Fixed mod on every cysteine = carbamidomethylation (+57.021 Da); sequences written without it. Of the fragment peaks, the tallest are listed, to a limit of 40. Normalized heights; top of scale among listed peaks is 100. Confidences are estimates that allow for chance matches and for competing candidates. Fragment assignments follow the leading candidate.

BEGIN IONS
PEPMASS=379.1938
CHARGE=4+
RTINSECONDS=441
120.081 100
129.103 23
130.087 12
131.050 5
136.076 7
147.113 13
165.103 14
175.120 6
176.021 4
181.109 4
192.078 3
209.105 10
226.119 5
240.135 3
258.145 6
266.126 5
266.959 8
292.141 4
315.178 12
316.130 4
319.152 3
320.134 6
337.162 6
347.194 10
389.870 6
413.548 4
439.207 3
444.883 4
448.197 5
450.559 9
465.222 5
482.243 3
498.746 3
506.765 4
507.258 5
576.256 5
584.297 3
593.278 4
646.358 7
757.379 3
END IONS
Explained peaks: y1 +K at 147.113 | y3 +AE at 347.194 | y6 +GNK at 646.358 | y10^3 at 389.870 | y11^3 +A at 413.548 | b10^2 at 584.297 | y1-18 at 129.103 | y1-17 at 130.087 | y2-18 at 258.145 | y7-17 at 757.379 | y9-18^2 at 506.765 | y9-17^2 at 507.258 | internal-AH-28 at 181.109 | internal-AH at 209.105 | internal-HQ at 266.126 | internal-QAH at 337.162 | internal-QAHQ at 465.222 | F immonium at 120.081
ID: FQAHQQQGNKAEK (90%)
Modified residues: none; Chemical formula: C64H100N22O21; Calculated monoisotopic mass: 1512.7433 Da; Precursor mass error: +1.8 ppm; Share of listed intensity explained: 65%; Protein: Guanine nucleotide-exchange factor SEC12 (PREB, Q9HCU5); Protein positions: 95-107; Measured neutral mass: 1512.746 Da; Residues the ladder does not order: F1-Q2, H4-Q7, G8-K10, A11-E12

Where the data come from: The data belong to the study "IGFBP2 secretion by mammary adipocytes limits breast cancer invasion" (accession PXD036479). The specimen is from Homo sapiens. The sample: material: conditioned medium; extract: GFP-trap immunoprecipitation after DTBP cross-linking. Protein digestion was performed with trypsin. Note that the data were acquired on Q Exactive HF with HCD fragmentation.